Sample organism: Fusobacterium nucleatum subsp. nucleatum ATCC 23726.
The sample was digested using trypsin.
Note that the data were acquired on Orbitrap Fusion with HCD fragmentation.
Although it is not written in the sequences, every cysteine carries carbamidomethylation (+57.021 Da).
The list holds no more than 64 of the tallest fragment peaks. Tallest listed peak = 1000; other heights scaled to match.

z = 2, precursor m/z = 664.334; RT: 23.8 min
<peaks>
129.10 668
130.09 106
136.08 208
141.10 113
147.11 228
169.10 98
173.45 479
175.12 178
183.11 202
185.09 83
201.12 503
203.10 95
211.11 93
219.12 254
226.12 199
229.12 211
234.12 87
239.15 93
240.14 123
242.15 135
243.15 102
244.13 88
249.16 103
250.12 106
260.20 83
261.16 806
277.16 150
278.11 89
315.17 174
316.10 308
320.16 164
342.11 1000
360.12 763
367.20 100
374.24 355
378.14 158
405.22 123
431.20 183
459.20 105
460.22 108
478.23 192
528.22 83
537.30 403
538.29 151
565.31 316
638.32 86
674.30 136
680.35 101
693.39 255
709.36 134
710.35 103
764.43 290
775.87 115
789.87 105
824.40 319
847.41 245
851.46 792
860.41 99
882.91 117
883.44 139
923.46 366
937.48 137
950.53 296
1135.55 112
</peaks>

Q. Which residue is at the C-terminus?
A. Lysine, symbol K.

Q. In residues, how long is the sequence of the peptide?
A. 12 amino acid residues.

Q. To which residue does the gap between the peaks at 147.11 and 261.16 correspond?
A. Gap of 114.05 observed, consistent with residue mass 114.04 for asparagine (N).

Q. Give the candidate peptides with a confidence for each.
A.
1. ETM[+15.9949]VSAGVYINK (confident)

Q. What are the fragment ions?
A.
y2	261.16
y8	851.46
b3-H2O	360.12
y1-H2O	129.10
y4	537.30
y3	374.24
y9	950.53
y7	764.43
y6	693.39
y1	147.11
imm(Y)	136.08
internal VSAG	315.17
internal GVY	320.16
b3	378.14
y1-NH3	130.09
b4-H2O	459.20
y2-H2O	243.15
a2	203.10
y2-NH3	244.13